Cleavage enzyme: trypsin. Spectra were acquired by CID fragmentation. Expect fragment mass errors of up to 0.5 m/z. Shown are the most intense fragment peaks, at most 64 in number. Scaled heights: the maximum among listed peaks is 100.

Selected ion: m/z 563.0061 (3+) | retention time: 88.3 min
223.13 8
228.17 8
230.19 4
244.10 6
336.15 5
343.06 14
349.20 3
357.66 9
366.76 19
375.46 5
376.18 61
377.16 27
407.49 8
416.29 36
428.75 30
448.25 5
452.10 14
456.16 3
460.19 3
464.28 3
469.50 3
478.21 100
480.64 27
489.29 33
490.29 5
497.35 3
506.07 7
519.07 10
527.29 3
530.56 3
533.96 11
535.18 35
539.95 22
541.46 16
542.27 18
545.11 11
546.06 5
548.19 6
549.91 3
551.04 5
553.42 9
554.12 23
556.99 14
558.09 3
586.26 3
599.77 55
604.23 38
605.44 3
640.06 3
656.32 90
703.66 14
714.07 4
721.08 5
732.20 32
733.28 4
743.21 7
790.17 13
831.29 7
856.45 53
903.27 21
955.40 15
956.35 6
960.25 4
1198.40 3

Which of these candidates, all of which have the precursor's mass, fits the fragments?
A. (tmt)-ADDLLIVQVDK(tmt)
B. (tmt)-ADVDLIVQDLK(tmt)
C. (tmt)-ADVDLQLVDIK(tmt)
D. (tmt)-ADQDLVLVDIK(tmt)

The answer is B. Matching b and y ions: 2 for A, 11 for B, 7 for C and 6 for D.

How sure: high
Labelled peaks: y4++ (366.76); y1 (376.18); y5++ or b2 (416.29); b6++ (428.75); b7++ (478.21); y2 (489.29); y2 M+1 (490.29); b3-H2O (497.35); b8++ (542.27); precursor-H2O+++ (556.99); y3-H2O (586.26); b9++ (599.77); y3 (604.23); b10++ (656.32); y4 (732.20); y4 M+1 (733.28); b5 (743.21); y5 (831.29); b6 (856.45); b7 (955.40); b7 M+1 (956.35); b9 (1198.40)